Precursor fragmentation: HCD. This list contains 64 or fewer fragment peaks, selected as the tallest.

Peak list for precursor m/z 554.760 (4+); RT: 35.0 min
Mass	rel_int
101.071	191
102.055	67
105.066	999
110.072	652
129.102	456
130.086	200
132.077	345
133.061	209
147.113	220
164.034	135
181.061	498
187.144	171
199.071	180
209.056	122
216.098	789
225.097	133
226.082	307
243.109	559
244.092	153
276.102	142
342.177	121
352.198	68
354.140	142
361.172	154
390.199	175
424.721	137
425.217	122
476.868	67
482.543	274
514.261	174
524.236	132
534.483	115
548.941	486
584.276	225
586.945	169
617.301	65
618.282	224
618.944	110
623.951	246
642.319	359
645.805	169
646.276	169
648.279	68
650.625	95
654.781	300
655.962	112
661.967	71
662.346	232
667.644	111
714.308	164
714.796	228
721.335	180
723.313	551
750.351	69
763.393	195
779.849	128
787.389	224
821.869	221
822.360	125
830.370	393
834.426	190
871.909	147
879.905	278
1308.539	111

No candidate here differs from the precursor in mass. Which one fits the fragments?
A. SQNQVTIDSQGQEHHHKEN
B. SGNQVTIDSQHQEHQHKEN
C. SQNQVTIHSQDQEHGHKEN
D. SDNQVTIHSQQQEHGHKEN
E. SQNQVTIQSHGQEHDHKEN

C
A count of matched b and y ions gives 10 for A, 3 for B, 15 for C, 5 for D and 10 for E.

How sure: 0.99
Fragment matches:
- imm Q, 101.071
- imm E, 102.055
- imm H, 110.072
- y1, 133.061
- b2-NH3, 199.071
- b2, 216.098
- y2-H2O, 244.092
- internal NQV, 342.177
- internal TIH, 352.198
- y6 2+, 361.172
- y3, 390.199
- y12 3+, 482.543
- y5, 584.276
- y15 3+, 586.945
- y11-NH3 2+, 646.276
- y11 2+, 654.781
- y17 3+, 667.644
- y12-H2O 2+, 714.308
- y12-NH3 2+, 714.796
- y6, 721.335
- y12 2+, 723.313
- y13 2+, 779.849
- y14-NH3 2+, 821.869
- y14 2+, 830.370
- y15 2+, 879.905
- y11, 1308.539